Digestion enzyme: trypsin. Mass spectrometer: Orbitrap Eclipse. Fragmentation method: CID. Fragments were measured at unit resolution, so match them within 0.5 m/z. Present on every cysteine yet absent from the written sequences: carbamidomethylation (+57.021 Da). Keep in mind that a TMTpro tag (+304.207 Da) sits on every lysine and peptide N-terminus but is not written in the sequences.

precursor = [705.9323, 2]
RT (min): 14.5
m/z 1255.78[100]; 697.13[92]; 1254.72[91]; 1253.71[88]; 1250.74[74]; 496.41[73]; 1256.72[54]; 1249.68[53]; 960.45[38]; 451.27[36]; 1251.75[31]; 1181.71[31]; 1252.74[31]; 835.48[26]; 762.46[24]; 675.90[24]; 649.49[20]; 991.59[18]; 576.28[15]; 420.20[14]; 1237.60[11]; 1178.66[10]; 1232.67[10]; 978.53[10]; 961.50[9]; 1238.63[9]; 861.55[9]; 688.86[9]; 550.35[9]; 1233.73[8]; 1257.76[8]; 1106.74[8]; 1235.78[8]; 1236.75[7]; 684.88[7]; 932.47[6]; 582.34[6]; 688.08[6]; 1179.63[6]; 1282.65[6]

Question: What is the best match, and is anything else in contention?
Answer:
#1 DRGEVVK (probable)

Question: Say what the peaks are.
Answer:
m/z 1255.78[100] unknown; 697.13[92] prec-H2O++; 1254.72[91] unknown; 1253.71[88] unknown; 1250.74[74] unknown; 496.41[73] y6++; 1256.72[54] unknown; 1249.68[53] unknown; 960.45[38] b6+; 451.27[36] y1+; 1251.75[31] unknown; 1181.71[31] unknown; 1252.74[31] unknown; 835.48[26] y5+; 762.46[24] b4+; 675.90[24] unknown; 649.49[20] y3+; 991.59[18] y6+; 576.28[15] b2+; 420.20[14] b1+; 1237.60[11] unknown; 1178.66[10] unknown; 1232.67[10] unknown; 978.53[10] unknown; 961.50[9] b6+ 13C; 1238.63[9] unknown; 861.55[9] b5+; 688.86[9] unknown; 550.35[9] y2+; 1233.73[8] unknown; 1257.76[8] unknown; 1106.74[8] unknown; 1235.78[8] unknown; 1236.75[7] unknown; 684.88[7] unknown; 932.47[6] a6+; 582.34[6] unknown; 688.08[6] unknown; 1179.63[6] unknown; 1282.65[6] unknown

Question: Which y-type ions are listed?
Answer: y1, y2, y3, y5 and y6.

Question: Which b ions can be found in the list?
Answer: b1, b2, b4, b5 and b6.

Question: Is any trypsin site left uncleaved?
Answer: 1, after R2.

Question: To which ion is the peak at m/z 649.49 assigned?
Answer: m/z 649.49 represents y3+, namely the last 3 residues (VVK), charge 1+.